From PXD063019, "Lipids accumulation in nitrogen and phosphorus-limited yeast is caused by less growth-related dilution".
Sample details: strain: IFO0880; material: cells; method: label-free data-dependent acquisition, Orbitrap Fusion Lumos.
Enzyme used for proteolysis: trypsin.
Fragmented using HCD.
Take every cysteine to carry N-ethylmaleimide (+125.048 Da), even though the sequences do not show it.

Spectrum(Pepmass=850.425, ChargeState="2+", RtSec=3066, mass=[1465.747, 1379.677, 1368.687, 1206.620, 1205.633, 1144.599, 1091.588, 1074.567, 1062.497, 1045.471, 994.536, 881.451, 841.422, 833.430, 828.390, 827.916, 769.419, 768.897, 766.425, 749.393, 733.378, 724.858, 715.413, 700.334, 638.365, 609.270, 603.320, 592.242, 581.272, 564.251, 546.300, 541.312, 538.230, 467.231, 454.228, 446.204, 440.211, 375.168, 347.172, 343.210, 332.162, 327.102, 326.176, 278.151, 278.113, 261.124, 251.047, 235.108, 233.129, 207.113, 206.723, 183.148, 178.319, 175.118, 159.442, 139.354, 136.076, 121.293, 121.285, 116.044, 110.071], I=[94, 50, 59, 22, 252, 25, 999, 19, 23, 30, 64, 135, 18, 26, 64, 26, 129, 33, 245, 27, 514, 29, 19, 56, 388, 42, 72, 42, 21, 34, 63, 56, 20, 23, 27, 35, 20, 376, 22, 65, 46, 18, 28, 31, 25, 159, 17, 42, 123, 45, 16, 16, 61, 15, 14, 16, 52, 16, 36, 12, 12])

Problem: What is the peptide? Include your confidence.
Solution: YAPYNPIDQPPTPAR [very strong]

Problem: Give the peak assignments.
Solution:
136.08,immonium Y
175.12,y1
207.11,a2
233.13,int. PY-CO
235.11,b2
261.12,int. PY
278.11,int. YN
332.16,b3
343.21,y3
375.17,int. PYN
446.20,int. APYN
541.31,y5
546.30,y10++
581.27,a5
592.24,b5-NH3
603.32,y11++
609.27,b5
638.37,y6
700.33,int. PYNPID
724.86,y13-NH3++
733.38,y13++
749.39,y7-NH3
766.43,y7
768.90,y14++
841.42,parent-H2O++
881.45,y8
994.54,y9
1045.47,b9-NH3
1062.50,b9
1074.57,y10-NH3
1091.59,y10
1205.63,y11
1368.69,y12
1465.75,y13

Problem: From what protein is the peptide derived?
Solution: Uncharacterized protein (AAT19DRAFT_16108, A0A2T0A5S4, Rhodotorula toruloides), residues 7 to 21; it is shared, with other genes numbering 1.

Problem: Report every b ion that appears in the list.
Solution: b2, b3, b5 and b9.

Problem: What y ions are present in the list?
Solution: y1, y3, y5, y6, y7, y8, y9, y10, y11, y12, y13 and y14.